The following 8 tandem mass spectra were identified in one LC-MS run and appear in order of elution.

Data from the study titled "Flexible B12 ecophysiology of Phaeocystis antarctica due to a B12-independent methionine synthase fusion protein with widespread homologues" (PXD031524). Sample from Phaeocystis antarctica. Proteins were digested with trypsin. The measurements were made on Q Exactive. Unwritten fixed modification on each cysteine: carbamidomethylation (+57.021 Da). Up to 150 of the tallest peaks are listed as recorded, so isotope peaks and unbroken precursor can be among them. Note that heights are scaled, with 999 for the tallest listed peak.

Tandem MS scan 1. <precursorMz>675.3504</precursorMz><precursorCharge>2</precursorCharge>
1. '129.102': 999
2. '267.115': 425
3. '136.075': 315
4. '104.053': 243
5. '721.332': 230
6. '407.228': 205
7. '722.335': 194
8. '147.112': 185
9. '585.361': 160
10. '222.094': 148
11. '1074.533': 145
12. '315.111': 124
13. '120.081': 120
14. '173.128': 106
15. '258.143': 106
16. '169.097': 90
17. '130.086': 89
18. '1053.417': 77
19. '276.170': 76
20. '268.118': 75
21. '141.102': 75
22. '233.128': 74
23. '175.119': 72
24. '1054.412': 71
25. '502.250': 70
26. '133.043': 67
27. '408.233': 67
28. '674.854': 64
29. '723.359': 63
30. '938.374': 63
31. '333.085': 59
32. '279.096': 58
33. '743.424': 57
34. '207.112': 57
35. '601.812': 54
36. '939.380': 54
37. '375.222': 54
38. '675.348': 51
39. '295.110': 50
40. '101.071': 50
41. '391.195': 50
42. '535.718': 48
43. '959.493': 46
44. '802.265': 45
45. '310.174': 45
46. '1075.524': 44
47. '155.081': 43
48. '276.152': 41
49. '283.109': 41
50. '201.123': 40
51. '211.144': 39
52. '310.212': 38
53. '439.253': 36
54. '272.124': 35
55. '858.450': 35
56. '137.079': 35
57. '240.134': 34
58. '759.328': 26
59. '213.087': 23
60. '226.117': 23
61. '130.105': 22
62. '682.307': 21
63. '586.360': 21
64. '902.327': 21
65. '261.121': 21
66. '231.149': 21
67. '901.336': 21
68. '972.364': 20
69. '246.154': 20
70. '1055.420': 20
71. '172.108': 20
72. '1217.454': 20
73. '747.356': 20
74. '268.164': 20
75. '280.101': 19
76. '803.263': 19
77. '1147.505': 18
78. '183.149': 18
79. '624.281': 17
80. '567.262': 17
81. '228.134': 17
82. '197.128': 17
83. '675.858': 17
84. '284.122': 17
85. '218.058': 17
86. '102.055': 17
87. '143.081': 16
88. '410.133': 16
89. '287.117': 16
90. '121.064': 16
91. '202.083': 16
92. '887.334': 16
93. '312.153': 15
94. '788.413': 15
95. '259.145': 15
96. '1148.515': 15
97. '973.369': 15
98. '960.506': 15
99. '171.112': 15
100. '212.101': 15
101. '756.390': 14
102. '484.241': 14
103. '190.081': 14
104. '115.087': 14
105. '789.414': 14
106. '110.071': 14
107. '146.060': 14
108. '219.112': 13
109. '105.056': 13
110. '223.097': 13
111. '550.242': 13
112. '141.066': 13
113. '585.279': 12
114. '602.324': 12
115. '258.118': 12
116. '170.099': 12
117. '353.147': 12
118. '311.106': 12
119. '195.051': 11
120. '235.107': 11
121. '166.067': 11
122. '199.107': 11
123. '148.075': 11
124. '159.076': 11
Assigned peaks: y1-H2O (129.102), y1 (147.112), y5 (585.361), b10 (1074.533), imm. F (120.081), y2-H2O (258.143), y1-NH3 (130.086), b2 (276.170), y7 (743.424), y11²⁺ (601.812), y3 (375.222), parent²⁺ (675.348), b3 (391.195), y9 (959.493), y2 (276.152), y8 (858.450), y1-H2O+i (130.105), y5+i (586.360), imm. E (102.055), y2-H2O+i (259.145)
ID: FKDTDGTPLVEK
How sure: 0.99
Lower-ranked matches: none close
PTMs: none
Monoisotopic mass: 1348.6874 Da
Share of listed intensity explained: 33%
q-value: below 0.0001
Measured neutral mass: 1348.686 Da
Further peaks fit a co-eluting peptide: MYDGCPGCPYK [z=2] - b2 (295.110), y2 (310.174), y3 (407.228), b3 (410.133), y5 (624.281), y6 (721.332), y8 (938.374)

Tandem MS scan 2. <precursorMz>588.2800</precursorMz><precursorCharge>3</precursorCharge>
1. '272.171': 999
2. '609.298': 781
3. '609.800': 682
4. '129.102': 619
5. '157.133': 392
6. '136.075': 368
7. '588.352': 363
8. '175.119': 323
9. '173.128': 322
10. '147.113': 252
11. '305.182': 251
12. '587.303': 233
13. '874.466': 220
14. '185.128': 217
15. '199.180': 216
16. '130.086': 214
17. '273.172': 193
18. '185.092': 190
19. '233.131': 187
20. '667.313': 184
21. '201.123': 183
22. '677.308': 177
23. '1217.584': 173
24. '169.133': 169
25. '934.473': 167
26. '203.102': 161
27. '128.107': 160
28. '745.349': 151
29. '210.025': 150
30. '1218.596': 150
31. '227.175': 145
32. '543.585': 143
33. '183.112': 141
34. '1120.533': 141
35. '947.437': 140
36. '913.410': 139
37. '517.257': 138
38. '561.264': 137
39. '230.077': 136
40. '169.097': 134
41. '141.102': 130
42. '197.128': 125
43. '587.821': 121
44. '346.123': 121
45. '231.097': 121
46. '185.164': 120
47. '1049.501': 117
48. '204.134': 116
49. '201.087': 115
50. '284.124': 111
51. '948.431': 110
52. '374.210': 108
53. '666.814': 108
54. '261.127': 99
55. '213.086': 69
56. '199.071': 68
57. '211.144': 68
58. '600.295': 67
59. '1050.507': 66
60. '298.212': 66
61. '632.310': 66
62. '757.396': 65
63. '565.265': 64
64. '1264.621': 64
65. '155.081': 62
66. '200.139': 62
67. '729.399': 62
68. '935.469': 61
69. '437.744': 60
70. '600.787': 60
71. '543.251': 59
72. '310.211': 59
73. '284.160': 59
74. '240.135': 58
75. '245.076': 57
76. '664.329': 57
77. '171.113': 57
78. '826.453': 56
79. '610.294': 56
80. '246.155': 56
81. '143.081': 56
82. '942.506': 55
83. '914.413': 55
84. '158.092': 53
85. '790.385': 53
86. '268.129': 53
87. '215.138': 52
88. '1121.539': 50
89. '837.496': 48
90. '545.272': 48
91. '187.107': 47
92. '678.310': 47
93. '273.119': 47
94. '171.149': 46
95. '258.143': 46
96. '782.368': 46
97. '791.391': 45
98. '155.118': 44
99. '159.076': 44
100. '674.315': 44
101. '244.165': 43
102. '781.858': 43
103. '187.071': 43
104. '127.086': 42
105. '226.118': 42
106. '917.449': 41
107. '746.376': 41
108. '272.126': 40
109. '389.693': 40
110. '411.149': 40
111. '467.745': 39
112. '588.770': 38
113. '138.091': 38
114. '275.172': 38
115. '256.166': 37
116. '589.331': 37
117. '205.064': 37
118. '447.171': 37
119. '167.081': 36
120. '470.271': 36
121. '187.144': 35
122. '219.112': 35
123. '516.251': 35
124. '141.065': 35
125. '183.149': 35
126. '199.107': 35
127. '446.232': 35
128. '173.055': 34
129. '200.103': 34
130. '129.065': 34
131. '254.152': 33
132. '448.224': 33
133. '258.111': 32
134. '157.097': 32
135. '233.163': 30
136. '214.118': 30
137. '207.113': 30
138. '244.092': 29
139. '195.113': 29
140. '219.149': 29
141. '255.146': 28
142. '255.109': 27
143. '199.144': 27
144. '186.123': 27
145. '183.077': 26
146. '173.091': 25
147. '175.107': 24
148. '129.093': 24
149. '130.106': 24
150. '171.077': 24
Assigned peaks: y11²⁺ (609.298), y11²⁺+i (609.800), y1-H2O (129.102), a2 (173.128), y1 (147.113), y3 (305.182), y1-NH3 (130.086), b2 (201.123), y11 (1217.584), y8 (934.473), y11+i (1218.596), b2-H2O (183.112), y10 (1120.533), y5 (517.257), TED internal (346.123), y9 (1049.501), y2 (204.134), DPA internal (284.124), y12²⁺ (666.814), y11-H2O²⁺ (600.295), y9+i (1050.507), y8+i (935.469), y11-NH3²⁺ (600.787), b3-H2O (284.160), y10+i (1121.539), y2-NH3 (187.107), y14²⁺ (781.858), y8-NH3 (917.449), TTED internal (447.171), y9-H2O²⁺ (516.251), y2-H2O (186.123), y1-H2O+i (130.106)
ID: VTTEDPADNFRPDTGK
How sure: 0.99
Lower-ranked matches: none close
PTMs: none
Monoisotopic mass: 1761.8170 Da
Share of listed intensity explained: 33%
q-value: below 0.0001
Measured neutral mass: 1761.818 Da

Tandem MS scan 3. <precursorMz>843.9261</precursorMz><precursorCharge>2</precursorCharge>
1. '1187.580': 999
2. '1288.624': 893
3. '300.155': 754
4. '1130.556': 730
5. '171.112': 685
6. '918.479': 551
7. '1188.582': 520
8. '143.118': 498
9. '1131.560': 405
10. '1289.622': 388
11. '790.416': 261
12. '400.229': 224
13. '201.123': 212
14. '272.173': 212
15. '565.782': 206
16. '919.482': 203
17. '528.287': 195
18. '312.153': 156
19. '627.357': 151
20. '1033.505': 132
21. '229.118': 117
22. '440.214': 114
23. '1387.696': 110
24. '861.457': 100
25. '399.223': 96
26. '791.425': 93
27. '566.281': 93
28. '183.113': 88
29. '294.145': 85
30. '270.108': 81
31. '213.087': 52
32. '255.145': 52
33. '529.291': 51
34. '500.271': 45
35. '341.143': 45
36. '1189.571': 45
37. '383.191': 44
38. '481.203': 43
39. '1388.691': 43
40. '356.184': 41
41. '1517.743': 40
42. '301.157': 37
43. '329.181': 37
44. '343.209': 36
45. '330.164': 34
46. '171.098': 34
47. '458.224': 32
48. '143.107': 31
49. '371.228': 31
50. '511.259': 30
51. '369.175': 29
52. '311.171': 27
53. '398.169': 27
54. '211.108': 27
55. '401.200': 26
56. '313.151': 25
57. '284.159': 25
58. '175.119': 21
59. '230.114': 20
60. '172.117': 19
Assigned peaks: y11 (1187.580), b3 (300.155), y10 (1130.556), y11+i (1188.582), y10+i (1131.560), y4 (400.229), y2 (272.173), y10²⁺ (565.782), y13 (1387.696), y10²⁺+i (566.281), y2-NH3 (255.145), b5 (500.271), y13+i (1388.691), b3+i (301.157), y5-H2O (511.259), y1 (175.119)
ID: AEVLSGKESAWEAGPR
How sure: 0.85
Lower-ranked matches: none close
PTMs: none
Monoisotopic mass: 1685.8373 Da
Share of listed intensity explained: 43%
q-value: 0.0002
Measured neutral mass: 1685.838 Da

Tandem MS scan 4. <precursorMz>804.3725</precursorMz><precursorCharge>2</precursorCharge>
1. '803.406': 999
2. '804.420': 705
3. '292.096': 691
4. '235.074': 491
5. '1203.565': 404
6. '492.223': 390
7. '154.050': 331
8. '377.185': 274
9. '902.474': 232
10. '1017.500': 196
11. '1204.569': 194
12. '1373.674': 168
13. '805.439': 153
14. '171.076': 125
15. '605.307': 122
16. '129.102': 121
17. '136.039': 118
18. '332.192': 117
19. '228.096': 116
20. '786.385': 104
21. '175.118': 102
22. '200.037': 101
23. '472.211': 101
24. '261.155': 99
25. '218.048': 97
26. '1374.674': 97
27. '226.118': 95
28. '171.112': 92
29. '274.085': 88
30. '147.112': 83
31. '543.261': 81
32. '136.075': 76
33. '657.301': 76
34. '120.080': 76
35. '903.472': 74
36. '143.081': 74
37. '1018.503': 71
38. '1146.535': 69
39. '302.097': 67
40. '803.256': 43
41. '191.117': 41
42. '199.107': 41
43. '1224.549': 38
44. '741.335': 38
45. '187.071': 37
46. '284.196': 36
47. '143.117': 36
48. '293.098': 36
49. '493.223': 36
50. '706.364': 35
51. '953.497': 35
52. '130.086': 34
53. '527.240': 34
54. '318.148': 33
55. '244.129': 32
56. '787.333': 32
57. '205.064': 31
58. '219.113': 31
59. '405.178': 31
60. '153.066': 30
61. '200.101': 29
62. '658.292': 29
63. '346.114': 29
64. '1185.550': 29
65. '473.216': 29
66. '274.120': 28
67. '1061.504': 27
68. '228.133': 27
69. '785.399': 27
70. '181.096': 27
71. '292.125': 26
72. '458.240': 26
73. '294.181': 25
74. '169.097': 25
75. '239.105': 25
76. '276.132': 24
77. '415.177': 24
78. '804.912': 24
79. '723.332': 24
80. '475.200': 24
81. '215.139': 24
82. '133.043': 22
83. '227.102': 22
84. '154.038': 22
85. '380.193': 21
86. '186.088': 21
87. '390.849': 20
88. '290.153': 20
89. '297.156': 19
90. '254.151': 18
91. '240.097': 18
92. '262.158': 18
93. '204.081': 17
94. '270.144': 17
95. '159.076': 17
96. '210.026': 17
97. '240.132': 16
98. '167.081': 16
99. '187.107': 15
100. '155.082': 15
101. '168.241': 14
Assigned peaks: b3 (292.096), b2 (235.074), y11 (1203.565), y4 (492.223), a4 (377.185), y8 (902.474), y9 (1017.500), y11+i (1204.569), y13 (1373.674), b2-CH4SO (171.076), y5 (605.307), y1-H2O (129.102), y3 (332.192), b3-CH4SO (228.096), y7-NH3 (786.385), y2 (261.155), y13+i (1374.674), GL internal (171.112), b3-H2O (274.085), y1 (147.112), PTLCA internal (543.261), PTLCAN internal (657.301), y8+i (903.472), y9+i (1018.503), y10 (1146.535), GED internal (302.097), PT internal (199.107), b8-CH4SO (741.335), GE internal (187.071), GL-CO internal (143.117), b3+i (293.098), y4+i (493.223), y1-NH3 (130.086), M(ox)GL internal (318.148), y2-NH3 (244.129), b8-H2O (787.333), M(ox)G internal (205.064), b4 (405.178), y11-H2O (1185.550), LC internal (274.120), GLG internal (228.133), y7-H2O (785.399), PT-H2O internal (181.096), y4-NH3 (475.200), TL internal (215.139), imm. C(cam) (133.043), AN internal (186.088), y2+i (262.158), GE-CO internal (159.076)
ID: SM(ox)GLGEDVPTLCANK
How sure: 0.99
Lower-ranked matches: none close
PTMs: oxidation on M2
Monoisotopic mass: 1606.7331 Da
Share of listed intensity explained: 57%
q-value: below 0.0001
Measured neutral mass: 1606.730 Da

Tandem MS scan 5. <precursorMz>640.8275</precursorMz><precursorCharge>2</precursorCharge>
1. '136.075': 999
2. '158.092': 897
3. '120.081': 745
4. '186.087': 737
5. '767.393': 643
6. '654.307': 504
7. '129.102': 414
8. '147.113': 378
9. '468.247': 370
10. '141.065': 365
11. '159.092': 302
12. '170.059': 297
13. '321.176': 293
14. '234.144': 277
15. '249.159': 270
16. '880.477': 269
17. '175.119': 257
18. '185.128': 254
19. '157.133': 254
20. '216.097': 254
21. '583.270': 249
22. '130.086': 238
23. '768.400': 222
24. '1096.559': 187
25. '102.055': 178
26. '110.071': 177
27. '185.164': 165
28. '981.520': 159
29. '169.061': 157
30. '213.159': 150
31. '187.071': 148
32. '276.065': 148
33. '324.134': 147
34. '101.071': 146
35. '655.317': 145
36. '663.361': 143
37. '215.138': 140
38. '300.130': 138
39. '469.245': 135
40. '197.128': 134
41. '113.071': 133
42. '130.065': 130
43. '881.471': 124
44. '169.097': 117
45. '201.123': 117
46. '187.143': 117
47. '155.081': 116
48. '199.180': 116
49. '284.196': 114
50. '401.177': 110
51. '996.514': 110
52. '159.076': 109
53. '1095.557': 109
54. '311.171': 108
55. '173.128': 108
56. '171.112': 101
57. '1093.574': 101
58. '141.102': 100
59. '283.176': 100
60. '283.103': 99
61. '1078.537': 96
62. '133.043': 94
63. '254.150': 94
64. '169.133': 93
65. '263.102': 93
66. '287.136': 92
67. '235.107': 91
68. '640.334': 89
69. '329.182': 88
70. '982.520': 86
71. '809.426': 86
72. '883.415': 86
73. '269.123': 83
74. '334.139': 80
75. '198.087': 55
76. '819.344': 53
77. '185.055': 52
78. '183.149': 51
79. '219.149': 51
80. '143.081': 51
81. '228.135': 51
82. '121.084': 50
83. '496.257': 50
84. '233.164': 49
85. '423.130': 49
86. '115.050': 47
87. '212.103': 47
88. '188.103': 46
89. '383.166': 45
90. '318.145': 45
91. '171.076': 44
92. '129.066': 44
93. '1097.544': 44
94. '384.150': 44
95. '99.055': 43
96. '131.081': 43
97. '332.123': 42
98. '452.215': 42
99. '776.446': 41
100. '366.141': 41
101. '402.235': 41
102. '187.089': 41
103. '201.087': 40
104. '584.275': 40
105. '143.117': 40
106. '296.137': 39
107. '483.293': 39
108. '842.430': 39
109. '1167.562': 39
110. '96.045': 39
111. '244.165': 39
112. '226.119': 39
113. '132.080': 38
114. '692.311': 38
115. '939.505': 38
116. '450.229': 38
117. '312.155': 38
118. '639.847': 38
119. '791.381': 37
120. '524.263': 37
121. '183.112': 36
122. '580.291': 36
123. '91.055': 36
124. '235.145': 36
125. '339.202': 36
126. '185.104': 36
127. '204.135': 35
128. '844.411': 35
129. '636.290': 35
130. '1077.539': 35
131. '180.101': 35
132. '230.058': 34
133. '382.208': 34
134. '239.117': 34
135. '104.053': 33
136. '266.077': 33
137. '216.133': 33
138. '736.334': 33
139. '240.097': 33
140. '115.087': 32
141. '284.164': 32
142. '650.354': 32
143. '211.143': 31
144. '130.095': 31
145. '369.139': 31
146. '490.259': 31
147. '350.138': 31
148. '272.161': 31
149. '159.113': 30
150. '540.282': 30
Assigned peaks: y1-NH3 (158.092), imm. F (120.081), y1 (175.119), b2 (185.128), a2 (157.133), y10-H2O (1078.537), imm. F+i (121.084), y11 (1167.562), y6 (692.311), b8 (791.381), b5 (490.259)
ID: LAASFVSDLSDR
How sure: 0.90
Lower-ranked matches: none close
PTMs: none
Monoisotopic mass: 1279.6408 Da
Share of listed intensity explained: 15%
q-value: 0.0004
Measured neutral mass: 1279.640 Da

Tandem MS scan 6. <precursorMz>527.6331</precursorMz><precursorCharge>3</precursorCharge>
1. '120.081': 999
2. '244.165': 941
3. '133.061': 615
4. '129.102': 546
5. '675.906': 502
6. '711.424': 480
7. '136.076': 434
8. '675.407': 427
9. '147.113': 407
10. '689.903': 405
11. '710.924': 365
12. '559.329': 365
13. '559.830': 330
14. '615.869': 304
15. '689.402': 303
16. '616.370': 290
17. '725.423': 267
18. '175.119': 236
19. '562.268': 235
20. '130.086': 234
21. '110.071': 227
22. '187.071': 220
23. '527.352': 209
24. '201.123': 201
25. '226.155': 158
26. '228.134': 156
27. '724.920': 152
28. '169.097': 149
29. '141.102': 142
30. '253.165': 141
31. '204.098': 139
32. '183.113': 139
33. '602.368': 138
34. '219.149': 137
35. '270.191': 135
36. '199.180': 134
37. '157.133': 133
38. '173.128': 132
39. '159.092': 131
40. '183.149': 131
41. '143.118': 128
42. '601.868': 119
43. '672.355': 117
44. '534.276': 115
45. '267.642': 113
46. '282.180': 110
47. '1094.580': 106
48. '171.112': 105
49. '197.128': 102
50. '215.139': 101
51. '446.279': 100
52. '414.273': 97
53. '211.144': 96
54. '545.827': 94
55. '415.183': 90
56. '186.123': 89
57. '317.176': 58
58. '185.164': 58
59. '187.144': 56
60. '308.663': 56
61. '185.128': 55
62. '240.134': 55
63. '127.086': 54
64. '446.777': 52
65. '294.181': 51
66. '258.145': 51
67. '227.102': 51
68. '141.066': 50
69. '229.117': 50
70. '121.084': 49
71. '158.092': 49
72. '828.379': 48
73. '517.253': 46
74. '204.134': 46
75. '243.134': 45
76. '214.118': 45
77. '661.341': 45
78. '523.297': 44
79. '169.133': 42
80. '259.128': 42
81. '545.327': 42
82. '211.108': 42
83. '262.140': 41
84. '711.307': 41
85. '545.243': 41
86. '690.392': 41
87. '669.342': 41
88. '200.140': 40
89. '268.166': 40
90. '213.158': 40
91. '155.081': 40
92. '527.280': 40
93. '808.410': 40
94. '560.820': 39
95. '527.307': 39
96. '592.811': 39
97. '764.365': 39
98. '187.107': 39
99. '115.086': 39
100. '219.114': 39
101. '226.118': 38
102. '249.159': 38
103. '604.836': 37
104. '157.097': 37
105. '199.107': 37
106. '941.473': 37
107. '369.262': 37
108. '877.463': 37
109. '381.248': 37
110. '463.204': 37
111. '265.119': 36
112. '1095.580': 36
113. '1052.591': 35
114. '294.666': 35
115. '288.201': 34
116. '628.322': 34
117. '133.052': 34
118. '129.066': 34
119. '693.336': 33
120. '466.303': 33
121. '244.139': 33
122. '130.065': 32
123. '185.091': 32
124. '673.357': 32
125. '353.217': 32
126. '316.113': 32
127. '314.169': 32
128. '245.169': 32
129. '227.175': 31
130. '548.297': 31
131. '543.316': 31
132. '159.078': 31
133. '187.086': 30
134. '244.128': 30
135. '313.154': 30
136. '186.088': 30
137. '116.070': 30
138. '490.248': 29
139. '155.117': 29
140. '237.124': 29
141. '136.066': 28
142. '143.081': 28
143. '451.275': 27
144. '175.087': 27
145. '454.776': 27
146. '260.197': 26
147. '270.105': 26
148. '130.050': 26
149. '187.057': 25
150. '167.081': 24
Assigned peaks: imm. F (120.081), y1 (133.061), b12²⁺+i (689.903), b10²⁺ (559.329), b10²⁺+i (559.830), b11²⁺ (615.869), b12²⁺ (689.402), b11²⁺+i (616.370), b13²⁺+i (725.423), y2-NH3 (187.071), b13²⁺ (724.920), b2-NH3 (253.165), y2 (204.098), b2 (270.191), b8²⁺ (446.279), b2-NH3²⁺ (127.086), b8²⁺+i (446.777), imm. F+i (121.084), PTPAR internal (523.297), b3 (369.262), y2-H2O (186.088)
ID: IRVPTPARPELFAN
How sure: 0.99
Lower-ranked matches: none close
PTMs: none
Monoisotopic mass: 1579.8835 Da
Share of listed intensity explained: 29%
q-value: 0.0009
Measured neutral mass: 1579.877 Da

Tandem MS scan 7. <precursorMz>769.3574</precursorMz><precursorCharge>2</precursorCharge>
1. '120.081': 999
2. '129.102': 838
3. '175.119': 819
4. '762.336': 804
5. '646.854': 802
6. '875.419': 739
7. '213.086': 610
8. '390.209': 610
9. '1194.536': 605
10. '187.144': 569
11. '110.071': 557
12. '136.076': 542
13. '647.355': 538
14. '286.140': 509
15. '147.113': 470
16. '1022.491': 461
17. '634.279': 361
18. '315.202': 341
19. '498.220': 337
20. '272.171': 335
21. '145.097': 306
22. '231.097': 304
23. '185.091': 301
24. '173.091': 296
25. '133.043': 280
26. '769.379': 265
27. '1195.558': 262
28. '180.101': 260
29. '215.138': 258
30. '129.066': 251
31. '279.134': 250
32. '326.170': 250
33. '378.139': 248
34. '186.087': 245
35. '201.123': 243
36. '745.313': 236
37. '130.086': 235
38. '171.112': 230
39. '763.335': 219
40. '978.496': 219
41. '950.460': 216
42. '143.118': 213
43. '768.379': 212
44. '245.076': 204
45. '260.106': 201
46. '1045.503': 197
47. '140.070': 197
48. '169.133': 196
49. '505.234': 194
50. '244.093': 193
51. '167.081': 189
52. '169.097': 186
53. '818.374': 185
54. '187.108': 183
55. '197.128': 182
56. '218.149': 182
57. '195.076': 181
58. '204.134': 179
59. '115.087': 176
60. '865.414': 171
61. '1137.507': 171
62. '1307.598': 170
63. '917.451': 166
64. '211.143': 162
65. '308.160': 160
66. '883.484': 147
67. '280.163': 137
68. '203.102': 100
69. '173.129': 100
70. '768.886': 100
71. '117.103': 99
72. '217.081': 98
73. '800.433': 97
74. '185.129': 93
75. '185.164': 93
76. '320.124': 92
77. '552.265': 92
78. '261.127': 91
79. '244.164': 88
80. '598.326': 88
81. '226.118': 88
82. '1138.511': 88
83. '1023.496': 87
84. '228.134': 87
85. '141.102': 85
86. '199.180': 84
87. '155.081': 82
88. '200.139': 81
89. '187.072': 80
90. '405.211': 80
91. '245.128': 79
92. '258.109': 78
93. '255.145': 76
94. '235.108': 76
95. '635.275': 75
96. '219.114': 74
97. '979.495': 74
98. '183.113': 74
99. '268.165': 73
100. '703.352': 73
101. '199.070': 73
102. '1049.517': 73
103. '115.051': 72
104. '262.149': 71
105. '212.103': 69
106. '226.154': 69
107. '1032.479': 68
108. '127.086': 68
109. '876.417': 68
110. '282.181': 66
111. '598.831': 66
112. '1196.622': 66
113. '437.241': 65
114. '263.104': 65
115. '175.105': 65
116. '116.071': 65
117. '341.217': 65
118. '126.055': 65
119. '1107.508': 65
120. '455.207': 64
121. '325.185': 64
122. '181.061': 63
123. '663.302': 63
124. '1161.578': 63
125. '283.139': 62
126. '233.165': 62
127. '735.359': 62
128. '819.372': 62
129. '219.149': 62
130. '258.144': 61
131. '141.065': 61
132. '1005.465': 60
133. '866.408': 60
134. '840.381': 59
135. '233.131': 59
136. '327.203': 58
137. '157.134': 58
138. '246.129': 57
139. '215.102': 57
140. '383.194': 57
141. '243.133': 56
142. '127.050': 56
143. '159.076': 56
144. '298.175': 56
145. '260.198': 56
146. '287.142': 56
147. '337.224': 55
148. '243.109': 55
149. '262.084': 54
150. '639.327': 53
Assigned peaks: imm. F (120.081), y1 (175.119), y7 (762.336), y8 (875.419), b2-H2O (213.086), y4 (390.209), y11 (1194.536), LGD internal (286.140), y9 (1022.491), y6 (634.279), b5-H2O (498.220), b2 (231.097), b3-H2O (326.170), y7-NH3 (745.313), y7+i (763.335), y5 (505.234), DGA internal (244.093), y10 (1137.507), a2 (203.102), GDF internal (320.124), y10+i (1138.511), y9+i (1023.496), y2 (262.149), y8+i (876.417), b6 (663.302), y9-NH3 (1005.465), b4-H2O (383.194), LGD internal+i (287.142)
ID: ETLGDFLQEDGASR
How sure: 0.99
Lower-ranked matches: none close
PTMs: none
Monoisotopic mass: 1536.7056 Da
Share of listed intensity explained: 33%
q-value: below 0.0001
Measured neutral mass: 1536.700 Da

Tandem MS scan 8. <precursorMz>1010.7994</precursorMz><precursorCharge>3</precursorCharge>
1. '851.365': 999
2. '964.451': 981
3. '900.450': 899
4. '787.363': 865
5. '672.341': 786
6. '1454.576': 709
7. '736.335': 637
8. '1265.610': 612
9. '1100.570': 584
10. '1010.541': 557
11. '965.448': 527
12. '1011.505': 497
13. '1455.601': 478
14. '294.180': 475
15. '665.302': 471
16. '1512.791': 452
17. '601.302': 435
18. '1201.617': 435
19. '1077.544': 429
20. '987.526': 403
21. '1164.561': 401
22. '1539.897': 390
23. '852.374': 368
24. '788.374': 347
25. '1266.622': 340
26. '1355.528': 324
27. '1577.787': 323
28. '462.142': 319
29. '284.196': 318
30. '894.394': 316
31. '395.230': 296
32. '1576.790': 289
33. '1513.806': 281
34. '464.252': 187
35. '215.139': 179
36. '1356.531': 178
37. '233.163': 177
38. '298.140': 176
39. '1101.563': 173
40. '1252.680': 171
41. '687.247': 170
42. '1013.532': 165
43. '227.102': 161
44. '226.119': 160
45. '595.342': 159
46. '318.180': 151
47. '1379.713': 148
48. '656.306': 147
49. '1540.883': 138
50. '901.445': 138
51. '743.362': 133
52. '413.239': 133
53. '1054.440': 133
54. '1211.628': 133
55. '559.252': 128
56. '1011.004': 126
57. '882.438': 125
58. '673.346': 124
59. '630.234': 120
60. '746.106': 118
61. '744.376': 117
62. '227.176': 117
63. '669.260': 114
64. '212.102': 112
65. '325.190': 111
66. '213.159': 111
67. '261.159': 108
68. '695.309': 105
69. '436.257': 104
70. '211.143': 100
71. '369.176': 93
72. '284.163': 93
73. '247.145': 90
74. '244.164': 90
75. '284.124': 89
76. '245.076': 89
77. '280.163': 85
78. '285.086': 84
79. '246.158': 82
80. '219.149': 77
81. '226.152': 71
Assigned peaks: y8 (851.365), y9 (964.451), y9-CH4SO (900.450), y8-CH4SO (787.363), y7-CH4SO (672.341), b12 (1454.576), y7 (736.335), y12 (1265.610), y11-CH4SO (1100.570), y9+i (965.448), y6 (665.302), y15-CH4SO (1512.791), y6-CH4SO (601.302), y12-CH4SO (1201.617), y10 (1077.544), y11 (1164.561), y8+i (852.374), y8-CH4SO+i (788.374), y12+i (1266.622), b11 (1355.528), y15+i (1577.787), CWD internal (462.142), b8 (894.394), y15 (1576.790), y15-CH4SO+i (1513.806), b11+i (1356.531), a2 (233.163), y10-CH4SO (1013.532), GPA internal (226.119), PTIT internal (413.239), y7-CH4SO+i (673.346), PACWD internal (630.234), b5 (669.260), b2 (261.159), y2 (246.158)
ID: IFCTM(ox)GPACWDVPTITSLIDAGM(ox)NTAR
How sure: 0.90
Lower-ranked matches: none close
PTMs: oxidation on M5 and oxidation on M23
Monoisotopic mass: 3029.3755 Da
Share of listed intensity explained: 64%
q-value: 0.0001
Measured neutral mass: 3029.376 Da